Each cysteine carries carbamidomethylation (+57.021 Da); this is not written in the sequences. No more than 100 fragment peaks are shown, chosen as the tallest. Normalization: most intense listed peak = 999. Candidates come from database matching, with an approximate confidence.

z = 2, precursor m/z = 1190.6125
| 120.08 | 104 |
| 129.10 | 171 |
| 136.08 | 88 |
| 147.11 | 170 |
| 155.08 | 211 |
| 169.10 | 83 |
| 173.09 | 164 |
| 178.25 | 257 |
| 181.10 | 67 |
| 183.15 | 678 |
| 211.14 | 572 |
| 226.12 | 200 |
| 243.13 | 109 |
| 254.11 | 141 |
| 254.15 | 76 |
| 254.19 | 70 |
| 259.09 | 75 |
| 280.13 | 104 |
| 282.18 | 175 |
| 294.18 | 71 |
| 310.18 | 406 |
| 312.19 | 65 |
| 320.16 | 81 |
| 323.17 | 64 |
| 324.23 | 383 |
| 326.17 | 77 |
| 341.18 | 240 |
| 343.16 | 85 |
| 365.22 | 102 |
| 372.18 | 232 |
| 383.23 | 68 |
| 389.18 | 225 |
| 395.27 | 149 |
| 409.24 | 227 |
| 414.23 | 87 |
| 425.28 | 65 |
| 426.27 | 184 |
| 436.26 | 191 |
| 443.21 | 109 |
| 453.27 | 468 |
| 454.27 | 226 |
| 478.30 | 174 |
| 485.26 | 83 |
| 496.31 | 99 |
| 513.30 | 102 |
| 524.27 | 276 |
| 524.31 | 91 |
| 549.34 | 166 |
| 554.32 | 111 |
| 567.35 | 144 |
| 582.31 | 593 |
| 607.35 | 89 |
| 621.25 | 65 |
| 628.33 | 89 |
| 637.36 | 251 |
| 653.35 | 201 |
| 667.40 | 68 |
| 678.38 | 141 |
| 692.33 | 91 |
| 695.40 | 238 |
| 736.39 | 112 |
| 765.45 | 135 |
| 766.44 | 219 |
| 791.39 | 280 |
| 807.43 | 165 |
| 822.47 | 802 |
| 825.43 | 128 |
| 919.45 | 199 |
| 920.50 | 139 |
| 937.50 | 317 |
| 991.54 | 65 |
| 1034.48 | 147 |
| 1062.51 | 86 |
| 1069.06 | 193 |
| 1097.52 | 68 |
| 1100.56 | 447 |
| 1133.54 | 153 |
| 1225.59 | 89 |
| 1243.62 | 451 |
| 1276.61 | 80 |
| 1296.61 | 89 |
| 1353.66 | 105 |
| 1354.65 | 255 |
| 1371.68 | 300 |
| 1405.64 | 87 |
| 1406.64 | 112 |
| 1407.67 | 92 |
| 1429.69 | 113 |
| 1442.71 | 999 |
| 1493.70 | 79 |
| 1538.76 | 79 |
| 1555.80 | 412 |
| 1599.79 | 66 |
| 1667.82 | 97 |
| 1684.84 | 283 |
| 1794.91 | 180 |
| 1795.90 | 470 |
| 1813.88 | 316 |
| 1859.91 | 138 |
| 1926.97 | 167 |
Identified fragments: 147.11 -> y1, 310.18 -> y2, 409.24 -> y3, 524.27 -> y4, 637.36 -> y5, 765.45 -> y6, 822.47 -> y7, 937.50 -> y8, 1100.56 -> y9, 1243.62 -> y10, 1371.68 -> y11, 1442.71 -> y12, 1555.80 -> y13, 1684.84 -> y14, 1813.88 -> y15, 1926.97 -> y16, 1069.06 -> y18++, 173.09 -> b2, 341.18 -> b4, 454.27 -> b5, 567.35 -> b6, 825.43 -> b8, 129.10 -> y1-H2O, 1353.66 -> y11-H2O, 1354.65 -> y11-NH3, 1538.76 -> y13-NH3, 1667.82 -> y14-NH3, 155.08 -> b2-H2O, 226.12 -> b3-H2O, 323.17 -> b4-H2O, 436.26 -> b5-H2O, 549.34 -> b6-H2O, 678.38 -> b7-H2O, 807.43 -> b8-H2O, 991.54 -> b10-H2O, 426.27 -> a5, 169.10 -> int. AP, 183.15 -> int. PI-CO, 211.14 -> int. PI, 243.13 -> int. LE, 259.09 -> int. EE, 282.18 -> int. API, 324.23 -> int. PIL, 343.16 -> int. AQE[+14.0157], 372.18 -> int. LEE, 383.23 -> int. TAPI, 395.27 -> int. APIL, 414.23 -> int. DGKI, 443.21 -> int. EEIA, 453.27 -> int. PILE, 485.26 -> int. ILEE, 582.31 -> int. PILEE, 695.40 -> int. PILEEI, 136.08 -> Imm-Y
Peptide call: ATAPILEEIAQE[+14.0157]YDGKIDVYK
Confidence: strong
Elemental formula: C108H170N24O36 | Monoisotopic mass: 2379.2210 Da | Intensity explained: 70% | Bonds covered: 19 of 20 | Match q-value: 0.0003 | Source protein: Thioredoxin (trxA, A0A2G8I7N2) | Neutral mass: 2379.210 Da | Residues whose order the peaks leave open: A1-T2

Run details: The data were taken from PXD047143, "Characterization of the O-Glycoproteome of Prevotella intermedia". The sample under study is from Prevotella intermedia ATCC 25611 = DSM 20706. Sample conditions: strain: ATCC 25611. Enzyme used for proteolysis: trypsin. The instrument was Orbitrap Fusion Lumos.